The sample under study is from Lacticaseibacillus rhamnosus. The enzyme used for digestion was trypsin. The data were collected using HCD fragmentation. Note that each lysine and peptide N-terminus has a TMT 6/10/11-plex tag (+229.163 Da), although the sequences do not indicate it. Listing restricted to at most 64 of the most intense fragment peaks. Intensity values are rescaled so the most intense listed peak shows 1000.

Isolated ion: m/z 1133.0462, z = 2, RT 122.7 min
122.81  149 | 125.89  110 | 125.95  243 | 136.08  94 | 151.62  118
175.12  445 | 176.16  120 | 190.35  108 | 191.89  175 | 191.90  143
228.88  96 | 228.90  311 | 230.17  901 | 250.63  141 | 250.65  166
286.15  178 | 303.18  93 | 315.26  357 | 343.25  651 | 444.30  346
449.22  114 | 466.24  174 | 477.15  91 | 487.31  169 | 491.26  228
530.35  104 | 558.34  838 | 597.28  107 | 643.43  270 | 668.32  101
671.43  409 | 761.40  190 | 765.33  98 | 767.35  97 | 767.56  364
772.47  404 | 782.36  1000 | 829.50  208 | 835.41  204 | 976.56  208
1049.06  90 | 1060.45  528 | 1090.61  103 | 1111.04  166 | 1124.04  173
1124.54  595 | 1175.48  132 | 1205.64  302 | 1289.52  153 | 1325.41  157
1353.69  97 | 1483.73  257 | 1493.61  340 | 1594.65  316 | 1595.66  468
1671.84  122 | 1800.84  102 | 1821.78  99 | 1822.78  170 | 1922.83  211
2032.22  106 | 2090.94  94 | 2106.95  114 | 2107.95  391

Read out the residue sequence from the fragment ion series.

For the precursor at m/z 1133.0462 in charge state 2+, the neutral mass is 2264.078 Da.

y series (read from the C-terminus; start 19.018, water plus a proton):
y1 175.12: +156.10 = R
y2 303.18: +128.06 = Q
y3 466.24: +163.06 = Y
y4 597.28: +131.04 = M
y5 668.32: +71.04 = A
y6 782.36: +114.04 = N
y8 1060.45: +278.09 = a gap (could be D + Y, or F + M, or M + M(+15.99), in either order)
y9 1175.48: +115.03 = D
y10 1289.52: +114.04 = N
y12 1493.61: +204.09 = a gap (could be F + G, in either order)
y13 1594.65: +101.04 = T
y15 1821.78: +227.13 = a gap (could be A + R, or L/I + N, or Q + V, in either order)
y16 1922.83: +101.05 = T
Last y ion to MH+: 342.26 = L/I with the terminal +229.16

b series read N-terminus first; origin at a proton (1.007):
b1 343.25: +342.24 = L/I with the terminal +229.16
b2 444.30: +101.05 = T
b3 558.34: +114.04 = N
b4 671.43: +113.09 = L/I
b5 772.47: +101.04 = T
b6 829.50: +57.03 = G
b7 976.56: +147.06 = F
b8 1090.61: +114.05 = N
b9 1205.64: +115.03 = D
b11 1483.73: +278.09 = a gap (could be D + Y, or F + M, or M + M(+15.99), in either order)

Putting the steps together: LTNLTGFND(278.09 Da)NAMYQR. This is not a full sequence. L = Leu or Ile.

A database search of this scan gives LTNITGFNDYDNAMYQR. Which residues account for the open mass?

278.09 = YD (calculated 278.090)
Whole peptide: calculated 2264.073 Da, measured 2264.078.

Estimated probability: 99%
Fragment annotation:
mz,ion
175.12,y1
303.18,y2
466.24,y3
597.28,y4
668.32,y5
782.36,y6
1060.45,y8
1175.48,y9
1289.52,y10
1493.61,y12
1594.65,y13
1821.78,y15
1922.83,y16
343.25,b1
444.30,b2
558.34,b3
671.43,b4
772.47,b5
829.50,b6
976.56,b7
1090.61,b8
1205.64,b9
1483.73,b11
286.15,y2-NH3
449.22,y3-NH3
765.33,y6-NH3
315.26,a1
530.35,a3
643.43,a4
1124.04,parent-H2O 2+
1124.54,parent-NH3 2+
136.08,imm. Y
230.17,cleaved tag
1595.66,y13 13C
1822.78,y15 13C